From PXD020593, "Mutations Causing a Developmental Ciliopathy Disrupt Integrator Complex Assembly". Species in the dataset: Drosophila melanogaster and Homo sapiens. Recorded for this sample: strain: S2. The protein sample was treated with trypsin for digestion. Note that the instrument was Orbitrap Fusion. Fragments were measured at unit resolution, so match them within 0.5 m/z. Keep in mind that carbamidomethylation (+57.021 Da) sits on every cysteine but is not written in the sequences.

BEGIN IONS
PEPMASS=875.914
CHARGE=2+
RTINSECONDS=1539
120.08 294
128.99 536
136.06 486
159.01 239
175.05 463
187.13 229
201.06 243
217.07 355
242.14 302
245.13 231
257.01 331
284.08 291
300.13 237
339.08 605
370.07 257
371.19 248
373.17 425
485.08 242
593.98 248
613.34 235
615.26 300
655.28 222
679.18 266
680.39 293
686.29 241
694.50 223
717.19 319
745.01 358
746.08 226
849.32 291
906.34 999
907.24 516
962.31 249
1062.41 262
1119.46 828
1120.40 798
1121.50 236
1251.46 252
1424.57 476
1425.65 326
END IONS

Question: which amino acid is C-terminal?
Arginine, R.

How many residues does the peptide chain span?
Length: 16 residues.

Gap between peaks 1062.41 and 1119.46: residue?
gap=57.05; residue=glycine (G); residue mass=57.02

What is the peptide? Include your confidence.
1. MLQQMGGVGGIQNMMR (99%)

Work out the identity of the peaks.
175.05 (y1), 679.18 (y5), 849.32 (y7), 906.34 (y8), 1062.41 (y10), 1119.46 (y11), 245.13 (b2), 373.17 (b3), 615.26 (b5-NH3), 217.07 (a2), 907.24 (y8 M+1)

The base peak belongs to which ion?
That's y8 at m/z 906.34, in other words the last 8 residues (GGIQNMMR), charge 1+.